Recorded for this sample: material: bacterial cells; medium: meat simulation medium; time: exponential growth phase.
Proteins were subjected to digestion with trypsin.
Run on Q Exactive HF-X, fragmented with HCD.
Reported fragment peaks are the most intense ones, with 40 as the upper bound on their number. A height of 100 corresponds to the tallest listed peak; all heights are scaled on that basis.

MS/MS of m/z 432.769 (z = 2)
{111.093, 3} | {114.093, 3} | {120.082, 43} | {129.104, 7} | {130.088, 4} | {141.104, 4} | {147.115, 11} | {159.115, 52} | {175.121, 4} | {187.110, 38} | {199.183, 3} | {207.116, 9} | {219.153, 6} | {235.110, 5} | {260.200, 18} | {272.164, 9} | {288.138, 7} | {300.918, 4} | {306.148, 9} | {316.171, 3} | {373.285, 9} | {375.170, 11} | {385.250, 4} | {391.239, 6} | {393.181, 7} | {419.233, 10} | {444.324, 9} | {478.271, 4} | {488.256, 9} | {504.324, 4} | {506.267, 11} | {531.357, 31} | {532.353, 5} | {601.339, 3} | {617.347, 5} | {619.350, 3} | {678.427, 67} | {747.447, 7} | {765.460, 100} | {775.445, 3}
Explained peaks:
* 120.08 = immonium F
* 129.10 = y1-H2O
* 130.09 = y1-NH3
* 147.12 = y1
* 159.12 = a2
* 187.11 = b2
* 207.12 = internal-SF-CO
* 235.11 = internal-SF
* 260.20 = y2
* 272.16 = internal-SAL
* 288.14 = internal-FSA-H2O
* 306.15 = internal-FSA
* 316.17 = b3-H2O
* 373.29 = y3
* 385.25 = internal-SALL
* 393.18 = internal-SFSA
* 419.23 = internal-FSAL
* 444.32 = y4
* 531.36 = y5
* 678.43 = y6
* 747.45 = y7-H2O
* 765.46 = y7
Peptide matches:
- VSFSALLK (confidence 0.99)
Modified residues: none
Chemical formula: C41H69N9O11
Calculated monoisotopic mass: 863.5117 Da
Share of listed intensity explained: 84%
Bonds covered: 7 of 7
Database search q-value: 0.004
Termini: one end was not made by the enzyme
Order not shown by the fragments: none